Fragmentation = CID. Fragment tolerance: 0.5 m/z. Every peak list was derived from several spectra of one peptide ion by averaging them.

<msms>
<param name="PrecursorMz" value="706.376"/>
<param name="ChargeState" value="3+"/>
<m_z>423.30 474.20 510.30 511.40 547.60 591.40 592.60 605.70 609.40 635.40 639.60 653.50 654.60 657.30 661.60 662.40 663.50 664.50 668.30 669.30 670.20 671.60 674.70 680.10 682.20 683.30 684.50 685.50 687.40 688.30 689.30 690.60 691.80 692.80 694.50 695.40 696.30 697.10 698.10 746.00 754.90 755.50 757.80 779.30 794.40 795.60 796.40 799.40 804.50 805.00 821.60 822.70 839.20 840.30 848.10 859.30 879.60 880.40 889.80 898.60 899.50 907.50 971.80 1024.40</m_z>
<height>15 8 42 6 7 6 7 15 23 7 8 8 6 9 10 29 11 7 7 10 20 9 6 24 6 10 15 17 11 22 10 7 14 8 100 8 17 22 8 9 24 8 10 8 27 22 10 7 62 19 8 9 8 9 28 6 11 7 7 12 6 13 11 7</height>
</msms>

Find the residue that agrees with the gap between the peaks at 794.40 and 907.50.
The gap comes to 113.10. The residue that fits is leucine or isoleucine (L/I), residue mass 113.08.

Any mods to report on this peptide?
No, nothing to report.

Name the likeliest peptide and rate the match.
GATDNKGPVLAWINAVSTFR, probability 0.99

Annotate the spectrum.
423.30 is y3; 510.30 is y4; 609.40 is y5; 794.40 is y7; 907.50 is y8; 639.60 is y11²⁺; 754.90 is b15²⁺; 804.50 is b16²⁺; 848.10 is b17²⁺; 898.60 is b18²⁺; 591.40 is y5-H2O; 662.40 is b13²⁺ or y6-H2O; 511.40 is y4 iso1

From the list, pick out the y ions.
y3, y4, y5, y7, y8 and y11.

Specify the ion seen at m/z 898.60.
Peak m/z 898.60 -> b18²⁺: the first 18 residues (GATDNKGPVLAWINAVST), charge 2+.

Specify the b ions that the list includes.
b15, b16, b17 and b18.